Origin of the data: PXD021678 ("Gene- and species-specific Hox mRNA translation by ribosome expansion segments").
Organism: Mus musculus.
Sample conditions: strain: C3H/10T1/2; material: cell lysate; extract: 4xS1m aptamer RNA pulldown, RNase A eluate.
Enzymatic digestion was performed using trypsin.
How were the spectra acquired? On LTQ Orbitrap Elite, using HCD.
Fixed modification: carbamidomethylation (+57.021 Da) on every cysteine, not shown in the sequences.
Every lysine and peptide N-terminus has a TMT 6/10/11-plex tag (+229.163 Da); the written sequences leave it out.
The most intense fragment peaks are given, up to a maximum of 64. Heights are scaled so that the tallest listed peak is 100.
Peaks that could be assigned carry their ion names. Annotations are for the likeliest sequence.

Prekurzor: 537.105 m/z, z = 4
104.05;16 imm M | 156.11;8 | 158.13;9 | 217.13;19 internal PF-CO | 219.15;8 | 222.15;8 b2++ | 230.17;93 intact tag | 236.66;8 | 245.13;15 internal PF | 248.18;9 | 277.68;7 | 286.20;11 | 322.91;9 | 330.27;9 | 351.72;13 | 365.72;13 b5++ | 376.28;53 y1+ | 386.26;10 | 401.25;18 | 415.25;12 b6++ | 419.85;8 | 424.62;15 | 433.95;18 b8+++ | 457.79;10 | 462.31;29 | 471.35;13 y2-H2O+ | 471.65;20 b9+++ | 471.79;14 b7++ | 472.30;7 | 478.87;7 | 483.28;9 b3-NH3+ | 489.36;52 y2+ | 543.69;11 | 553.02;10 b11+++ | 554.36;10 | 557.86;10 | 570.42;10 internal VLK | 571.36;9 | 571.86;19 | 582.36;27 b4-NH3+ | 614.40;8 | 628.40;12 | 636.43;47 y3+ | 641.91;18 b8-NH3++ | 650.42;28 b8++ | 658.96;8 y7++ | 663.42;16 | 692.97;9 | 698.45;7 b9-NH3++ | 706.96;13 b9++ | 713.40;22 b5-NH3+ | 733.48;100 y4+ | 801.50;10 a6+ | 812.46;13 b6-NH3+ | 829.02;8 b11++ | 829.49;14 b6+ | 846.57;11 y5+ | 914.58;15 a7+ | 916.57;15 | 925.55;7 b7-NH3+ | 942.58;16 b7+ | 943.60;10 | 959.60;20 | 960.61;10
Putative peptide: GRGVMVLKLPFLK (0.99)
Formula: C93[13C]12H180N21[15N]3O20S
Bond coverage: 9 of 12
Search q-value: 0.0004
Source protein: Gem-associated protein 5 (Gemin5, Q8BX17)
Protein positions: 259-271
Taxon: Mus musculus